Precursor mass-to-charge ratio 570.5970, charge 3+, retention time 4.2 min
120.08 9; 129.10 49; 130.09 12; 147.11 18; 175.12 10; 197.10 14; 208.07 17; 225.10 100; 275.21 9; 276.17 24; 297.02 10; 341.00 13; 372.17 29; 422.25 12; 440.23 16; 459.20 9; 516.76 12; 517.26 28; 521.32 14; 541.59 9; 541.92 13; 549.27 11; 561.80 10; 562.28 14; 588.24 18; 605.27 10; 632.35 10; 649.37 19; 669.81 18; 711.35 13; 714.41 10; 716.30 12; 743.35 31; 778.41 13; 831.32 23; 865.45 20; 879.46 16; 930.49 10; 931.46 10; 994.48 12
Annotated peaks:
  120.08 imm(F)
  129.10 y1-18
  130.09 y1-17
  147.11 y1
  197.10 a2
  225.10 b2
  275.21 y2
  372.17 b3
  422.25 y3
  440.23 y7^2
  459.20 b4
  521.32 y4
  549.27 parent-64^3
  588.24 b5
  632.35 y5-17
  649.37 y5
  669.81 y11^2
  711.35 y12-64^2
  714.41 y6-64
  716.30 b6
  743.35 y12^2
  778.41 y6
  831.32 b7
  879.46 y7
  930.49 y8-64
  994.48 y8
Possible peptides: {"SHFSEQDTEQVM(ox)KK": "firm, 99%"}
Formula: C71H112N20O27S | Precursor error: -2.0 ppm | Bonds covered: 12 of 13 | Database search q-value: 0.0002 | Order not fixed by the main ion series: S1-H2

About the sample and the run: The digesting enzyme was trypsin. The technique used to fragment the peptides was HCD.